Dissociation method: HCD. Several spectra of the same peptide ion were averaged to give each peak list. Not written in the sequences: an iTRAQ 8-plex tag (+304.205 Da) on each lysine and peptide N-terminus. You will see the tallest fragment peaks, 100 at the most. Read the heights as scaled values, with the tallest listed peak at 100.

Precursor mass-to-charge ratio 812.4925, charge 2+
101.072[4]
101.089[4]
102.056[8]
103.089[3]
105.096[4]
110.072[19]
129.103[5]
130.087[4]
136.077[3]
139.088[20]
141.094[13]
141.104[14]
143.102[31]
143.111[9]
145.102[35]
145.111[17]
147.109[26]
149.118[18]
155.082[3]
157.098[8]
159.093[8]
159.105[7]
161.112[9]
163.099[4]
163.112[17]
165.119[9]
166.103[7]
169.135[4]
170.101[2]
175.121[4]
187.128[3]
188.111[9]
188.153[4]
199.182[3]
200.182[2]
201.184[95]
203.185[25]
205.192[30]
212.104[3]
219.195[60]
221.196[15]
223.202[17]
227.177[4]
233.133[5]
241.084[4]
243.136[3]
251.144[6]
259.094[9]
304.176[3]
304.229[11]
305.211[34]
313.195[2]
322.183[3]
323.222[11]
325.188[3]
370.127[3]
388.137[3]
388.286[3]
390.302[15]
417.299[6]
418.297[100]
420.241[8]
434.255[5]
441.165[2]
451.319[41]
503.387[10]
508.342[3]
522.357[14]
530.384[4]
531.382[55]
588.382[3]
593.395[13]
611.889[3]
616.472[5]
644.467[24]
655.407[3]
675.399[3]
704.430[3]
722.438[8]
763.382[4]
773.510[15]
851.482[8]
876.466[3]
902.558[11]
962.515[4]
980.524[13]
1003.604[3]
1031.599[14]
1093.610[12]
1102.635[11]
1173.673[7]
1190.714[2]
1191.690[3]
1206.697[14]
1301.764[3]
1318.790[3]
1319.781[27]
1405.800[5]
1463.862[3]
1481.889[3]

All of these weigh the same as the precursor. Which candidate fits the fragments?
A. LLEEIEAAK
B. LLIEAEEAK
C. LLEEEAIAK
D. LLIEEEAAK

D; LLIEEEAAK. Matched b and y ions by option: 12 for A, 12 for B, 8 for C and 16 for D.

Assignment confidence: 99%
Fragment annotation: 451.319 [y(1)] | 522.357 [y(2)] | 593.395 [y(3)] | 722.438 [y(4)] | 851.482 [y(5)] | 980.524 [y(6)] | 1093.610 [y(7)] | 1206.697 [y(8)] | 418.297 [b(1)] | 531.382 [b(2)] | 644.467 [b(3)] | 773.510 [b(4)] | 902.558 [b(5)] | 1031.599 [b(6)] | 1102.635 [b(7)] | 1173.673 [b(8)] | 704.430 [y(4)-H2O] | 962.515 [y(6)-H2O] | 390.302 [a(1)] | 503.387 [a(2)] | 616.472 [a(3)] | 1003.604 [a(6)] | 370.127 [internal EEE-H2O] | 388.137 [internal EEE] | 102.056 [immonium E] | 305.211 [whole tag]